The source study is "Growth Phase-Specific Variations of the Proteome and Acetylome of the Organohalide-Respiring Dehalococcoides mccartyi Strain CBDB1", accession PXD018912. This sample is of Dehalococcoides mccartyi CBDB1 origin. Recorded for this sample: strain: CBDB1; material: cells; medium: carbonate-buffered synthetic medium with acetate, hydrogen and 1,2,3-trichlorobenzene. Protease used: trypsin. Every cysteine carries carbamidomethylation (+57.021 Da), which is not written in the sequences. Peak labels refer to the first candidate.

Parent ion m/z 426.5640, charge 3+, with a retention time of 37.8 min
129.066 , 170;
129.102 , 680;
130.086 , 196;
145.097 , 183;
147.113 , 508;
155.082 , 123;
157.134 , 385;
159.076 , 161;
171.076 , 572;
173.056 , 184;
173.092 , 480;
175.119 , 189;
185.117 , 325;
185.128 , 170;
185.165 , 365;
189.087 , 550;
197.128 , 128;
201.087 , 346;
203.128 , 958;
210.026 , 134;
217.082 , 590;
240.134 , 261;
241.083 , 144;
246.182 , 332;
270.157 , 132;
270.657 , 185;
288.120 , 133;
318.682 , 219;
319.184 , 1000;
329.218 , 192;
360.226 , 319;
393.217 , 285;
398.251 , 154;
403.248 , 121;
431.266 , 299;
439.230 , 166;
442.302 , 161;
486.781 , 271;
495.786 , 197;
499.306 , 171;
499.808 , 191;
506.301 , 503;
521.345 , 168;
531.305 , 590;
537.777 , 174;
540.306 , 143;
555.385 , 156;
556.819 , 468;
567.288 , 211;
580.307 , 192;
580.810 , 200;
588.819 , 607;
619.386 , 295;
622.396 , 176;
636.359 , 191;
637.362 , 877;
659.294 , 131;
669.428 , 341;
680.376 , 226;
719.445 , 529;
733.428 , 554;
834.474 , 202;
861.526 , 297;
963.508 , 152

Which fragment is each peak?
y(1)-H2O (129.102), y(1)-NH3 (130.086), y(1) (147.113), a(2) (189.087), b(2) (217.082), y(2) (246.182), b(3) (288.120), y(3)-CH4SO (329.218), y(3) (393.217), y(7) 2+ (431.266), y(4)-CH4SO (442.302), y(8)-H2O 2+ (486.781), y(8) 2+ (495.786), y(9)-CH4SO 2+ (499.306), y(9)-CH4SO 2+ isotope (499.808), y(4) (506.301), y(9) 2+ (531.305), y(5)-CH4SO (555.385), y(10)-CH4SO 2+ (556.819), y(10)-NH3 2+ (580.307), y(10)-NH3 2+ isotope (580.810), y(10) 2+ (588.819), y(5) (619.386), b(6) (659.294), y(6)-CH4SO (669.428), y(6) (733.428), y(7) (861.526)

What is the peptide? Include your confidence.
1. TDAEKNLLM[+15.9949]VK: 99%
Probably co-isolated: LAEEDPTFKVK (3+, m/z 426.23): b(2) (185.128), y(4) (521.345), y(5) (622.396), y(6) (719.445), y(7) (834.474)